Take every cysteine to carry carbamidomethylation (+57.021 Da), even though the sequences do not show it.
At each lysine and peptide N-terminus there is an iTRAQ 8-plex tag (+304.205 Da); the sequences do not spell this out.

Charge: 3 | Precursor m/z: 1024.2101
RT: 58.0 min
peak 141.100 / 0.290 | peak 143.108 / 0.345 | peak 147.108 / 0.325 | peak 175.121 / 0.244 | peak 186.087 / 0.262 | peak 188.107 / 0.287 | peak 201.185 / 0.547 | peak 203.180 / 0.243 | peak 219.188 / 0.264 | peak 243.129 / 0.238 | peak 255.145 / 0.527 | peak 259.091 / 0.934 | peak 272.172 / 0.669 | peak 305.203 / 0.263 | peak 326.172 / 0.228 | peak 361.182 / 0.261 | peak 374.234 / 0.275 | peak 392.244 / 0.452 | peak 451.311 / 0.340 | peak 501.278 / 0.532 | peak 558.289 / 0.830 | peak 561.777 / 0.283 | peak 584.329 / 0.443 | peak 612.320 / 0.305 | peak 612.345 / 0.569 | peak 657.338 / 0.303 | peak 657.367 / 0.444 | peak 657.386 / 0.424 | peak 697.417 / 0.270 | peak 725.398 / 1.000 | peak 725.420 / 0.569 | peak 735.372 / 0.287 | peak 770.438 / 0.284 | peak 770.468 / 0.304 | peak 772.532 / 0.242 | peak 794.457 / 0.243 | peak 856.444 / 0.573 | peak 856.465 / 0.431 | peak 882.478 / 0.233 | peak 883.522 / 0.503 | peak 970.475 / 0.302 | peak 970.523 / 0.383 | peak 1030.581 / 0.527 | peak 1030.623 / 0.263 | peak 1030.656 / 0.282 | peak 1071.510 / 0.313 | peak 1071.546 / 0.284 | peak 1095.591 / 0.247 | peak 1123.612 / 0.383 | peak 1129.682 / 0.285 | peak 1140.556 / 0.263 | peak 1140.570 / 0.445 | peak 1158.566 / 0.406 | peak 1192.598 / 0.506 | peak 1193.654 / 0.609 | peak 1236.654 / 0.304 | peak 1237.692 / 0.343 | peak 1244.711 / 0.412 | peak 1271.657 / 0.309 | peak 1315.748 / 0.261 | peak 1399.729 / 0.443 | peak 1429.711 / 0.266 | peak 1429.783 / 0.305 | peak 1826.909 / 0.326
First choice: SGYIMNTSIAGLENADVFLLVGTQPR
Confidence: very high
Other possibilities: none close
Elemental formula: C129[13C]7H220N35[15N]O42S
Calculated monoisotopic mass: 3069.6112 Da
Precursor mass error: -0.9 ppm
Explained intensity: 43%
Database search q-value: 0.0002
Neutral mass: 3069.608 Da
Peak annotations: 558.29 -> y5+, 272.17 -> y2+, 856.44 -> b5+, 725.42 -> b4+, 501.28 -> y4+, 255.15 -> y2-NH3+, 883.52 -> y8+, 392.24 -> b1+, 1140.57 -> b8-H2O+, 657.37 -> y6+, 584.33 -> a3+, 1399.73 -> b11+, 1244.71 -> y11+, 1158.57 -> b8+, 1826.91 -> b15+, 1271.66 -> b9+, 612.32 -> b3+, 1429.78 -> y13+, 1129.68 -> y10+, 770.44 -> y7+, 1071.55 -> b7+, 697.42 -> a4+, 1030.62 -> y9+, 186.09 -> int NA, 1315.75 -> y12+, 175.12 -> y1+

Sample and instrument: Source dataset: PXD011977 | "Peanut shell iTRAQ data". The sample comes from Arachis hypogaea. Sample conditions: run type: fraction series; material: shell; extract: high-pH reversed-phase peptide fraction; itraq channels: mixed treatment conditions. The proteins were cleaved with trypsin. Data were collected on TripleTOF 5600.